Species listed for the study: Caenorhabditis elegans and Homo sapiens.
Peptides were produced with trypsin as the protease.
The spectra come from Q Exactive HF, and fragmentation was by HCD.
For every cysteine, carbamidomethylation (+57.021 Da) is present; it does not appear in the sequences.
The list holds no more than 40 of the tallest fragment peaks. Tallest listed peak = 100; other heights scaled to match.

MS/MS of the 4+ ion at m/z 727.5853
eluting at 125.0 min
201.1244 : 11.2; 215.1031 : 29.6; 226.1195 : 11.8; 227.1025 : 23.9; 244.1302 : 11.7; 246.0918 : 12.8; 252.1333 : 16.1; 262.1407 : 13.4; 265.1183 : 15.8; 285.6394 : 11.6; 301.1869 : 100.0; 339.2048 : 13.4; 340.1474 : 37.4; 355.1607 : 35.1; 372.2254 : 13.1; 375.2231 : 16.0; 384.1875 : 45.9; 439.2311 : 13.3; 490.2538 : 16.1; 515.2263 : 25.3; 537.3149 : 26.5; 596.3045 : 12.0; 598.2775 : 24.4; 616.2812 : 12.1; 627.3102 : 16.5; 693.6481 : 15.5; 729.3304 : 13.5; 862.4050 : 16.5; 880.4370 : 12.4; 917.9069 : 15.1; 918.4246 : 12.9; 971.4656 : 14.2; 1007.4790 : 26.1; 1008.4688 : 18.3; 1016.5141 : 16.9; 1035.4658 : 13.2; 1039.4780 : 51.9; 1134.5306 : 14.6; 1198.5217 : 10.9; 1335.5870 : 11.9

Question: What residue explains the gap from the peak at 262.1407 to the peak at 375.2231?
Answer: With a residue mass of 113.0841, leucine or isoleucine (L/I) matches the gap of 113.0824.

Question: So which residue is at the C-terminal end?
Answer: It is lysine (K).

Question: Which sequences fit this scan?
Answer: VDPTANMTPEQLQFHYFNM(ox)HDLDK
Est. probability: 99%
Other candidates: none

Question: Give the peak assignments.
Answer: 262.1407 = y2 +DK | 375.2231 = y3 +L | 490.2538 = y4 +D | 627.3102 = y5 +H | 1035.4658 = y8 +FNM(ox) | 1198.5217 = y9 +Y | 1335.5870 = y10 +H | 862.4050 = y13++ +LQF | 1039.4780 = y16++ +PEQ | 215.1031 = b2 +VD | 598.2775 = b6 | 729.3304 = b7 +M | 244.1302 = y2-H2O | 971.4656 = y8-CH4SO | 1134.5306 = y9-CH4SO | 917.9069 = y14-NH3++ | 1007.4790 = y16-CH4SO++ | 355.1607 = int PEQ | 384.1875 = int PTAN | 515.2263 = int PTANM | 596.3045 = int PEQLQ | 616.2812 = int PTANMT

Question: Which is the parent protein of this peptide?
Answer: EF-hand domain-containing protein (CELE_F55A11.1, Q20796, Caenorhabditis elegans), residues 69 to 92.

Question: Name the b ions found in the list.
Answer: b2, b6 and b7.